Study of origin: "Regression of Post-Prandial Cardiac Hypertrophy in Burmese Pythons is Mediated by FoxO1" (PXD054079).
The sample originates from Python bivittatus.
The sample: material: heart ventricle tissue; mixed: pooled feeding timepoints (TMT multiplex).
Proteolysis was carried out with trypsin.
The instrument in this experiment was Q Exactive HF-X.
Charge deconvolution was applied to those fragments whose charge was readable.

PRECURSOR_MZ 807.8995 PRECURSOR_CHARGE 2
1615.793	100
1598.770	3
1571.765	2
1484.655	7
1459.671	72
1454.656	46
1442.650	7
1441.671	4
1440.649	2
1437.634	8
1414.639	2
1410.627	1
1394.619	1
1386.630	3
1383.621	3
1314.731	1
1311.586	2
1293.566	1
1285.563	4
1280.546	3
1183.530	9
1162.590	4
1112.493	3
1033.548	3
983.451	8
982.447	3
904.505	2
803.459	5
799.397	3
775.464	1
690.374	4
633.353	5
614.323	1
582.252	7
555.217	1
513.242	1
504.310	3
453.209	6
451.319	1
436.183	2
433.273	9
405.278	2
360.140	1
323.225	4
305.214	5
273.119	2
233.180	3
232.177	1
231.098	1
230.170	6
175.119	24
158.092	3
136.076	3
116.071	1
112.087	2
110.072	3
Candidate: [TMTpro]-QAEGLTEEYDR (confident, 99%)
Modifications: a TMTpro tag on the N-terminus | Chemical formula: C62[13C]7H108N16[15N]2O26 | Monoisotopic mass: 1613.7858 Da | Precursor mass error: -0.8 ppm | Source protein: Endoplasmic reticulum transmembrane protein (BCAP31, A0A9F2Q2P5) | Protein positions: 216-226 | Order not shown by the fragments: Y9-D10
Peak assignments: {"112.087": "R-NH3 immonium", "136.076": "Y immonium", "158.092": "y1-NH3", "175.119": "y1", "273.119": "y2-NH3", "305.214": "cleaved tag", "360.140": "int(TEE)", "405.278": "a1", "433.273": "b1", "436.183": "y3-NH3", "453.209": "y3", "504.310": "b2", "582.252": "y4", "633.353": "b3", "690.374": "b4", "775.464": "a5", "803.459": "b5", "904.505": "b6", "982.447": "y8", "1033.548": "b7", "1162.590": "b8"}